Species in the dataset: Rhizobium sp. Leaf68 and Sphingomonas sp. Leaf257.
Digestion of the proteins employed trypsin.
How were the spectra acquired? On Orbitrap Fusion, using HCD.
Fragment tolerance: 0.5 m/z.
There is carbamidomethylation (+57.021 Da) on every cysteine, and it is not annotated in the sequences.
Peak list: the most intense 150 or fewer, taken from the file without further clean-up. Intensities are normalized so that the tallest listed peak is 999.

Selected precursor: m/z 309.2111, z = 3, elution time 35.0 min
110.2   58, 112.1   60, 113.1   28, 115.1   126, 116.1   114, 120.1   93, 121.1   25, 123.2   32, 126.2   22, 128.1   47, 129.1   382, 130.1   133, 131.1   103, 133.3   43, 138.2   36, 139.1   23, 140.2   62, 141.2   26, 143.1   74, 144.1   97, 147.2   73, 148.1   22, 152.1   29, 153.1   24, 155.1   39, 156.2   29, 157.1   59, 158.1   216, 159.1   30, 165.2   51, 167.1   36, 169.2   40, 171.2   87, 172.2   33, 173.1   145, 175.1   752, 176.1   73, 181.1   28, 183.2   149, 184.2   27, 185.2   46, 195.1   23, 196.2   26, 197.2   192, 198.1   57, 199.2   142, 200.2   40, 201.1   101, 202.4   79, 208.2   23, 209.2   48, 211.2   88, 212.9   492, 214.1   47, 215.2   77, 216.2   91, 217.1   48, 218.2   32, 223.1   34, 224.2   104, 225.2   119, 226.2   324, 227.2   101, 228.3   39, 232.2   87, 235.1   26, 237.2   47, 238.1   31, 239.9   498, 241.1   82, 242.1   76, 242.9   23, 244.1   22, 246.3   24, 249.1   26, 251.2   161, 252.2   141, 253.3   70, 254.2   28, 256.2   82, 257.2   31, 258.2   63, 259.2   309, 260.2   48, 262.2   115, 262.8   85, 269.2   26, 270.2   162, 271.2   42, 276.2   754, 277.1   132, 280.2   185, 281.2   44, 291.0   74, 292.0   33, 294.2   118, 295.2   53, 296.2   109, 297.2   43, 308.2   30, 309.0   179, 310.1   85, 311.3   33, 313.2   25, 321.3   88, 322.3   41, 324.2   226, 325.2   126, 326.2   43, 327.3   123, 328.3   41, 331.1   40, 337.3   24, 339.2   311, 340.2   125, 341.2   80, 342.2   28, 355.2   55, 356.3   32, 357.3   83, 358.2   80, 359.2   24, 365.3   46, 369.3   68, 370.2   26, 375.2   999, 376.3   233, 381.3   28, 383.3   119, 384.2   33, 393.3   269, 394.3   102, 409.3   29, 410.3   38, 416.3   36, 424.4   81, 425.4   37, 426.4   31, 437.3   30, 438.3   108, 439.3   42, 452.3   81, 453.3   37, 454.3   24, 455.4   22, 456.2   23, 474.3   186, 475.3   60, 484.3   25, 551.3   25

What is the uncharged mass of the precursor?
Multiplying (m/z − 1.00728) by 3 gives a neutral mass of 924.611 Da.

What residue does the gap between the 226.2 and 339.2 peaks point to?
gap=113.0; residue=leucine or isoleucine (L/I); residue mass=113.1

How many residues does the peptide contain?
8 amino acid residues.

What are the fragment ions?
  175.1 y(1) +R
  276.2 y(2) +T
  375.2 y(3) +V
  474.3 y(4) +V
  294.2 y(5)(2+) +I
  226.2 b(2) +PK
  339.2 b(3) +L
  452.3 b(4) +I
  158.1 y(1)-17
  259.2 y(2)-17
  357.3 y(3)-18
  321.3 b(3)-18
  475.3 y(4) isotope

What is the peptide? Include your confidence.
PKLIVVTR
Confidence: high, 99%
Alternatives: none

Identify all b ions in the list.
b2, b3 and b4.

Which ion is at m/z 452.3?
That peak, m/z 452.3, is b(4): the first 4 residues (PKLI), charge 1+.

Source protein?
2Fe-2S iron-sulfur cluster binding domain-containing protein (HKX05_14960, A0A7Y7QVW4, Sphingomonas sanguinis), residues 2 to 9 (not unique: other genes encoding it, 5).